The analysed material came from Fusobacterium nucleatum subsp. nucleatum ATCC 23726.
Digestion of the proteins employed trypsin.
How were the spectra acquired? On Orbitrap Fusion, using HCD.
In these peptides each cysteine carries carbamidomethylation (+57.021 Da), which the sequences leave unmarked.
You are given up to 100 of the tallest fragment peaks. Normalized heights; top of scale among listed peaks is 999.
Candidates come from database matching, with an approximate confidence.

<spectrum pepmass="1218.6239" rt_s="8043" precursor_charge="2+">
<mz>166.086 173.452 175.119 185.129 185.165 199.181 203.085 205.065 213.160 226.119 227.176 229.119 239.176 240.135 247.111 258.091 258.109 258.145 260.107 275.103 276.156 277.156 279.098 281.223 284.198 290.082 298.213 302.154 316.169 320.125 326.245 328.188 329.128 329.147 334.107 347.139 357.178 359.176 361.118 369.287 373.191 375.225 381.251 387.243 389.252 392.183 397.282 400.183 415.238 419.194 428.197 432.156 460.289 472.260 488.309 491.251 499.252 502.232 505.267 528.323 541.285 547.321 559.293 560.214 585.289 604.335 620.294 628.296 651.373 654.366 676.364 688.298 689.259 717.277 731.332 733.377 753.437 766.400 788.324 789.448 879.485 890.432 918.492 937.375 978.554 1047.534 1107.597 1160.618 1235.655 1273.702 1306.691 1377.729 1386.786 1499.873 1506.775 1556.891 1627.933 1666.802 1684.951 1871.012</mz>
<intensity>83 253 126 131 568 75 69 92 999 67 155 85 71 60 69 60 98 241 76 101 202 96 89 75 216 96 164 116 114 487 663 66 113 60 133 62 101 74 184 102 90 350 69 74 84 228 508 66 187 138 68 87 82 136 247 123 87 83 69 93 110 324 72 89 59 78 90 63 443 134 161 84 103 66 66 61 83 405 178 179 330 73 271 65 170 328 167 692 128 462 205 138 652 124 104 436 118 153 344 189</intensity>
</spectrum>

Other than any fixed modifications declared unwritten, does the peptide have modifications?
Yes, the peptide bears oxidation on M5.

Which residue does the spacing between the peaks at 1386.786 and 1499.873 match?
A difference of 113.087 is observed; it matches leucine or isoleucine (L/I), residue mass 113.084.

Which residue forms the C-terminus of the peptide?
Arginine, symbol R.

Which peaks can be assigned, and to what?
y1 +R: 175.119
y3 +LT: 389.252
y4 +A: 460.289
y5 +S: 547.321
y6 +E: 676.364
y7 +L: 789.448
y8 +E: 918.492
y9 +E: 1047.534
y10 +L: 1160.618
y11 +I: 1273.702
y12 +L: 1386.786
y13 +I: 1499.873
y14 +G: 1556.891
y15 +A: 1627.933
y16 +G: 1684.951
y18 +GE: 1871.012
b3 +DGF: 320.125
b4 +V: 419.194
b10: 937.375
b5-CH4SO: 502.232
b7-CH4SO: 688.298
int(EGA): 258.109
int(GIL): 284.198
int(M(ox)GE): 334.107
int(GILI): 397.282

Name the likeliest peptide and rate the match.
DGFVM(ox)GEGAGILILEELESALTR
How sure: high, 99%

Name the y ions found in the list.
y1, y3, y4, y5, y6, y7, y8, y9, y10, y11, y12, y13, y14, y15, y16 and y18.